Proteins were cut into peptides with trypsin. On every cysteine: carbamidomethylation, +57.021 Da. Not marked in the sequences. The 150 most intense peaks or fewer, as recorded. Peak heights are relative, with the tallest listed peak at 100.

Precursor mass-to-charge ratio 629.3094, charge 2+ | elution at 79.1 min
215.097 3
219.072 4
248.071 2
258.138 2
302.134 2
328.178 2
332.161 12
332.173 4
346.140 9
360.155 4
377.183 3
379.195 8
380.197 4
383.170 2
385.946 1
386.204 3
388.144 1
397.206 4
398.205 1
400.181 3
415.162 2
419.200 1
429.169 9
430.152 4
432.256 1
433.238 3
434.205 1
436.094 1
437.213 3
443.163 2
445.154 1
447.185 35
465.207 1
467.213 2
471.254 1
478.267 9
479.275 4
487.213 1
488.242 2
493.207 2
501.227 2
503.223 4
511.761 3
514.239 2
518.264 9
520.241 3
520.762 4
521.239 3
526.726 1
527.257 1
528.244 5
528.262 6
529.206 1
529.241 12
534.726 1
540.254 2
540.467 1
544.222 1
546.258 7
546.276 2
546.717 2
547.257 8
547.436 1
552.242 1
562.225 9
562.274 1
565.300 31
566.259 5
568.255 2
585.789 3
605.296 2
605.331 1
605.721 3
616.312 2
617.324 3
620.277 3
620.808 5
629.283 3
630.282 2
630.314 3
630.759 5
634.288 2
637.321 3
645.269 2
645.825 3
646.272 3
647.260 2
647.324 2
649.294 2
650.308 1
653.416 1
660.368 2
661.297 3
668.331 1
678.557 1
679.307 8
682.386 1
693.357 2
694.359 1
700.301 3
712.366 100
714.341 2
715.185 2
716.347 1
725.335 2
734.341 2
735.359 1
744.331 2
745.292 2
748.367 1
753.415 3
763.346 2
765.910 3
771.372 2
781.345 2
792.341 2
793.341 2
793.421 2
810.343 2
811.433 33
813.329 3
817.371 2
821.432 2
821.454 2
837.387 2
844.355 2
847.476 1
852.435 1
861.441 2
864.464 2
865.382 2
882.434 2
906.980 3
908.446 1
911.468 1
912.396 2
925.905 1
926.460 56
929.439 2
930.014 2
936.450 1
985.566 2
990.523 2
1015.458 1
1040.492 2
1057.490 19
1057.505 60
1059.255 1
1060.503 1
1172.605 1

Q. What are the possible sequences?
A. SLMDVFSVMTK - 0.99

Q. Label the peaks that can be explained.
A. 332.161 (b3); 346.140 (int(MDV)); 360.155 (int(LMD)); 379.195 (y3); 380.197 (y3 13C); 447.185 (b4); 478.267 (y4); 479.275 (y4 13C); 493.207 (int(MDVF)); 518.264 (a5); 520.241 (y9-H2O^2); 528.244 (b5-H2O); 546.258 (b5); 565.300 (y5); 585.789 (y10^2); 620.808 (parent-NH3^2); 712.366 (y6); 793.421 (y7-H2O); 811.433 (y7); 908.446 (y8-H2O); 926.460 (y8); 1057.505 (y9)

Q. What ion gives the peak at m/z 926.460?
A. m/z 926.460: y8, the last 8 residues (DVFSVMTK), charge 1+.